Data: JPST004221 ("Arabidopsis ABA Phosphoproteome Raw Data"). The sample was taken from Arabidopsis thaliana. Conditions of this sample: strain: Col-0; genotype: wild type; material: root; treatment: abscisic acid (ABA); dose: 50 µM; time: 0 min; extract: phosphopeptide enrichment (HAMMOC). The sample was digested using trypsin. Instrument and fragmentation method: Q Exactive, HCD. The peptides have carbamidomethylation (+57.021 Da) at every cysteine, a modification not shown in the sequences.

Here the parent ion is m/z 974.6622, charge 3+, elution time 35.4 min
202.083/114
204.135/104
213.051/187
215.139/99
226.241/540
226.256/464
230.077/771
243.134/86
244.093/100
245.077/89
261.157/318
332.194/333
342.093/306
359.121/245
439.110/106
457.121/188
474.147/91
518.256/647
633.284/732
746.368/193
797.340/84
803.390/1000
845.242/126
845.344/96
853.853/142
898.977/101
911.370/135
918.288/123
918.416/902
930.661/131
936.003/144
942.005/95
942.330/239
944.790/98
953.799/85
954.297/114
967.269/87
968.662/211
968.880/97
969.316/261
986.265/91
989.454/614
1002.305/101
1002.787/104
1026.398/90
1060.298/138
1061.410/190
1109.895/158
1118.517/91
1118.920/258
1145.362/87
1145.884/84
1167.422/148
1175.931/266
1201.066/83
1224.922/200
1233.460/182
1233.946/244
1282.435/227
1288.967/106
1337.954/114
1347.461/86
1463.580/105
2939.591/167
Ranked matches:
  DNEDDDS(ph)DDDDKDDDEADGLDGEAGGK: firm, 99%
Calculated mass: 2920.9640 Da
Error: +0.3 ppm
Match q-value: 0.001
Neutral mass: 2920.965 Da
Residues whose order the peaks leave open: D1-N2, D11-K12, D15-E16, G22-E23, G26-K27
Fragment ions:
204.135	y2
261.157	y3
332.194	y4
518.256	y6
633.284	y7
746.368	y8
803.390	y9
918.416	y10
989.454	y11
1463.580	y15
853.853	y17 2+
911.370	y18 2+
968.880	y19 2+
1026.398	y20 2+
1109.895	y21 2+
1224.922	y23 2+
1282.435	y24 2+
230.077	b2
359.121	b3
474.147	b4
845.242	b14 2+
967.269	b16 2+
1002.787	b17 2+
1060.298	b18 2+
1145.362	b20 2+
845.344	y17-NH3 2+
1175.931	y23-H3PO4 2+
1233.460	y24-H3PO4 2+
1337.954	y25-H2O 2+
213.051	b2-NH3
342.093	b3-NH3
457.121	b4-NH3
918.288	b16-H3PO4 2+
953.799	b17-H3PO4 2+
202.083	a2
942.005	p-H3PO4 3+
968.662	p-H2O 3+
244.093	int. NE
245.077	int. ED
954.297	b17-H3PO4 2+ M+1